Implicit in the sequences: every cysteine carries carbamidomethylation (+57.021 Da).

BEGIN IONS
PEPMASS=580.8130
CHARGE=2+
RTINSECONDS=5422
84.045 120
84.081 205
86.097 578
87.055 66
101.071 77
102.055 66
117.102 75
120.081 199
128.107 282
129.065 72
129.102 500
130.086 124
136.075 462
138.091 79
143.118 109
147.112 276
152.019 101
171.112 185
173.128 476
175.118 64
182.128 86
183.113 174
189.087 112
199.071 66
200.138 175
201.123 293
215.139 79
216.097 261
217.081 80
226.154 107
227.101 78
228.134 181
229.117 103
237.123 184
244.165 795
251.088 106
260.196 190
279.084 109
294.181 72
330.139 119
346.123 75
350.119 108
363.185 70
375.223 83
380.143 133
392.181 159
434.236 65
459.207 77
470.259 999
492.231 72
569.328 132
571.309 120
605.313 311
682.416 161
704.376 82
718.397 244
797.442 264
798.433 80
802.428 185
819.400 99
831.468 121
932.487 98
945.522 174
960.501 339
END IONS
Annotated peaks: 147.112: y1 +K, 260.196: y2 +L, 375.223: y3 +D, 605.313: y5 +TE, 718.397: y6 +L, 945.522: y8 +NL, 216.097: b2 +TN, 330.139: b3 +N, 129.102: y1-H2O, 130.086: y1-NH3, 199.071: b2-NH3, 346.123: internal-TED, 459.207: internal-LTED, 84.045: E-H2O immonium, 84.081: K-NH3 immonium, 86.097: L/I immonium, 87.055: N immonium, 102.055: E immonium
Possible identities:
  TNNLLTEDLK (0.99)
PTMs: none; Elemental formula: C49H85N13O19; Calculated mass: 1159.6085 Da; Matched intensity: 30%; Backbone bonds with an ion: 7 of 9; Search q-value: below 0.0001; Neutral mass: 1159.611 Da; Order taken from the database: T1-N2, T6-E7

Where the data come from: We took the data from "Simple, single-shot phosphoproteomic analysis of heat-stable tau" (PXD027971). The study covers Macaca mulatta and Rattus norvegicus. Protease for the digest: trypsin. Spectra from Q Exactive.